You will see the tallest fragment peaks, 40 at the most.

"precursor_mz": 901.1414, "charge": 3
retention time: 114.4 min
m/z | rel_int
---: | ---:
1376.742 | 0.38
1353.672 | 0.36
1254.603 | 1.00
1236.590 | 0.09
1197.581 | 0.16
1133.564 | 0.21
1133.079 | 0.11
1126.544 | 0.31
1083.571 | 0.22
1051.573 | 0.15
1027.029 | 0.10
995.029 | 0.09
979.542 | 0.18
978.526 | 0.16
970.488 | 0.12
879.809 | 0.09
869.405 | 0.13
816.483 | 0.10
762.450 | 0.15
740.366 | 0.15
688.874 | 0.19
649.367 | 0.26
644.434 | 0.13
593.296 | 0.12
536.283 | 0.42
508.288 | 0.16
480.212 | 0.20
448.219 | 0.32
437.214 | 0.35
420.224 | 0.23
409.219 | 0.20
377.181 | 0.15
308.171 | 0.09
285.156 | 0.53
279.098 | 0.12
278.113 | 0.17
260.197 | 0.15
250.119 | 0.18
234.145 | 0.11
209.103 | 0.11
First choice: LDAHVLITDLSM[Oxidation]PGDKYGDGITLIK, probability 90%
Mods: oxidation on M12
Theoretical neutral mass: 2700.4044 Da
Precursor mass error: -0.8 ppm
Explained intensity: 44%
Order not shown by the fragments: L1-H4, T8-D9, L10-M12, P13-K16, G18-D19, G20-L23, I24-K25
Peak identities:
260.197,y(2)
308.171,int(AHV)
409.219,a(4)
437.214,b(4)
508.288,a(5)
536.283,b(5)
644.434,y(6)
649.367,b(6)
688.874,y(13)^2
762.450,b(7)
816.483,y(8)
879.809,precursor-CH4SO^3
970.488,y(18)^2
978.526,b(9)
979.542,y(9)
995.029,y(19)-CH4SO^2
1027.029,y(19)^2
1051.573,y(20)-CH4SO^2
1083.571,y(20)^2
1376.742,y(13)

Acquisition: enzyme=trypsin. Instrument: Q Exactive HF; fragmentation: HCD.